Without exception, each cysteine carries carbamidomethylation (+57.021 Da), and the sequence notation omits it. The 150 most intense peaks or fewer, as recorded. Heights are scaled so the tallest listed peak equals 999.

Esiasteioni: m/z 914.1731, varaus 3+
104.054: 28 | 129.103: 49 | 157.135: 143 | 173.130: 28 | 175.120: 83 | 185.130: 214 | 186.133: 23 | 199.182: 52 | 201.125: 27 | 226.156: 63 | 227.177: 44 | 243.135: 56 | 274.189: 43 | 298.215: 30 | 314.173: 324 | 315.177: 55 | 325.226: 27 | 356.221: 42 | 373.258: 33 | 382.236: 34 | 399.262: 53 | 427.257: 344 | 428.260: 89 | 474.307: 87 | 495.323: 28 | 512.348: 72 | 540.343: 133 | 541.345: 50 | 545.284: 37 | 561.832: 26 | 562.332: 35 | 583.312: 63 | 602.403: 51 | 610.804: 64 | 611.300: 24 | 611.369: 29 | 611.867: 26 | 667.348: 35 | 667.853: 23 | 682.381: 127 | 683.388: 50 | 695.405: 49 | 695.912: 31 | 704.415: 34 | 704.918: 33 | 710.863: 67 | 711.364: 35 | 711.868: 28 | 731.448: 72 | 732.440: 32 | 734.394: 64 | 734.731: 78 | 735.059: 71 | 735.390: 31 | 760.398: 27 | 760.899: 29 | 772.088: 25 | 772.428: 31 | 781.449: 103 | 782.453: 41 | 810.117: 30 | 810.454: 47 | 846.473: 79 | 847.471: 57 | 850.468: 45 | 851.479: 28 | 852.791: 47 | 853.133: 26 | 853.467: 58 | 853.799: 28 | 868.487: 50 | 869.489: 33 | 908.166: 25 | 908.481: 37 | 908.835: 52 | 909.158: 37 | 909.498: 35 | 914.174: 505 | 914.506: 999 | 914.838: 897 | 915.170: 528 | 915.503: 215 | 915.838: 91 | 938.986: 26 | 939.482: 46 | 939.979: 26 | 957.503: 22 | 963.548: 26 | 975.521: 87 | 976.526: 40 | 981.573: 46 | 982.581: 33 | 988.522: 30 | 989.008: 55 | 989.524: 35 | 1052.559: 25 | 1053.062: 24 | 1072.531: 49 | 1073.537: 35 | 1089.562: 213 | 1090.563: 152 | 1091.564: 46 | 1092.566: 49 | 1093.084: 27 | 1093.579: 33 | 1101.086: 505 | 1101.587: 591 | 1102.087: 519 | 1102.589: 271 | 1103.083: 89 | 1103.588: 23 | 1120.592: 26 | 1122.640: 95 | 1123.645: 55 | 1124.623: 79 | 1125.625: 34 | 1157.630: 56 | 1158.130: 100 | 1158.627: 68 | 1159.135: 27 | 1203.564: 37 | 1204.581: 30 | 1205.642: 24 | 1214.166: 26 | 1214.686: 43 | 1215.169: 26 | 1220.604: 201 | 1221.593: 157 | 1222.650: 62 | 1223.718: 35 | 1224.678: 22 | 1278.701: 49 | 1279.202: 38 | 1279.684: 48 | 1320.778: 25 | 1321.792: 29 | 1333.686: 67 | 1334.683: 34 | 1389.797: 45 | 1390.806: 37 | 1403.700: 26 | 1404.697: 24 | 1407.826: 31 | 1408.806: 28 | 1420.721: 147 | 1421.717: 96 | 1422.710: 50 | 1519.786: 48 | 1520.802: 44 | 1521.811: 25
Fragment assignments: 104.054 [immonium M]; 157.135 [a(2)]; 173.130 [SL-CO internal]; 175.120 [y(1)]; 185.130 [b(2)]; 186.133 [b(2) isotope]; 199.182 [LL-CO internal]; 201.125 [SL internal]; 226.156 [PK internal]; 227.177 [LL internal]; 243.135 [LE internal]; 274.189 [y(2)]; 314.173 [b(3)]; 315.177 [b(3) isotope]; 325.226 [PKV internal]; 356.221 [LEL internal]; 373.258 [y(3)]; 399.262 [a(4)]; 427.257 [b(4)]; 428.260 [b(4) isotope]; 474.307 [y(4)]; 512.348 [a(5)]; 540.343 [b(5)]; 541.345 [b(5) isotope]; 545.284 [y(9)^2+]; 561.832 [b(10)^2+]; 562.332 [b(10)^2+ isotope]; 583.312 [PKVEE internal]; 602.403 [y(5)]; 610.804 [y(10)^2+]; 611.300 [y(10)^2+ isotope]; 611.369 [b(11)^2+]; 611.867 [b(11)^2+ isotope]; 667.348 [y(11)^2+]; 667.853 [y(11)^2+ isotope]; 682.381 [PKVEEV internal]; 683.388 [PKVEEV internal isotope]; 695.405 [b(13)-H2O^2+]; 695.912 [b(13)-H2O^2+ isotope]; 704.415 [b(13)^2+]; 704.918 [b(13)^2+ isotope]; 710.863 [y(12)^2+]; 711.364 [y(12)^2+ isotope]; 711.868 [y(12)^2+ 2nd isotope]; 731.448 [y(6)]; 760.398 [y(13)^2+]; 760.899 [y(13)^2+ isotope]; 846.473 [y(7)]; 847.471 [y(7) isotope]; 908.166 [p-H2O^3+]; 914.174 [p^3+]; 914.506 [p^3+ isotope]; 914.838 [p^3+ 2nd isotope]; 915.170 [p^3+ 3rd isotope]; 938.986 [y(16)^2+]; 939.482 [y(16)^2+ isotope]; 939.979 [y(16)^2+ 2nd isotope]; 957.503 [y(8)-H2O]; 975.521 [y(8)]; 976.526 [y(8) isotope]; 1052.559 [y(18)^2+]; 1053.062 [y(18)^2+ isotope]; 1072.531 [y(9)-NH3]; 1073.537 [y(9)-NH3 isotope]; 1089.562 [y(9)]; 1090.563 [y(9) isotope]; 1091.564 [y(9) 2nd isotope]; 1092.566 [y(19)-NH3^2+]; 1101.086 [y(19)^2+]; 1101.587 [y(19)^2+ isotope]; 1102.087 [y(19)^2+ 2nd isotope]; 1102.589 [y(19)^2+ 3rd isotope]; 1122.640 [b(10)]; 1123.645 [b(10) isotope]; 1157.630 [y(20)^2+]; 1158.130 [y(20)^2+ isotope]; 1158.627 [y(20)^2+ 2nd isotope]; 1159.135 [y(20)^2+ 3rd isotope]; 1214.166 [y(21)^2+]; 1220.604 [y(10)]; 1278.701 [y(22)^2+]; 1279.202 [y(22)^2+ isotope]; 1320.778 [b(12)]; 1321.792 [b(12) isotope]; 1333.686 [y(11)]; 1334.683 [y(11) isotope]; 1389.797 [b(13)-H2O]; 1390.806 [b(13)-H2O isotope]; 1403.700 [y(12)-NH3]; 1404.697 [y(12)-NH3 isotope]; 1407.826 [b(13)]; 1420.721 [y(12)]; 1421.717 [y(12) isotope]; 1422.710 [y(12) 2nd isotope]; 1519.786 [y(13)]; 1520.802 [y(13) isotope]; 1521.811 [y(13) 2nd isotope]
Candidate peptides:
1. ALELLPKVEEVVSLMNEDEKTVVR: high, 99%
Chemical formula: C120H206N30O40S; Calculated mass: 2739.4728 Da; Intensity explained: 80%; Bond coverage: 20 of 23; Protein match: Inhibitor of nuclear factor kappa-B kinase subunit beta (IKBKB, O14920); Order not shown by the fragments: A1-L2, K7-V8

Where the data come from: The biological material was derived from Homo sapiens. Sample conditions: extract: whole proteome; method: triplex SILAC (light/medium/heavy), basic reversed-phase fractionation, Q Exactive; silac mix: light DMSO, medium lenalidomide 1 uM, heavy lenalidomide 10 uM; fraction: 20. Cleavage enzyme: trypsin. The method of fragmentation was HCD.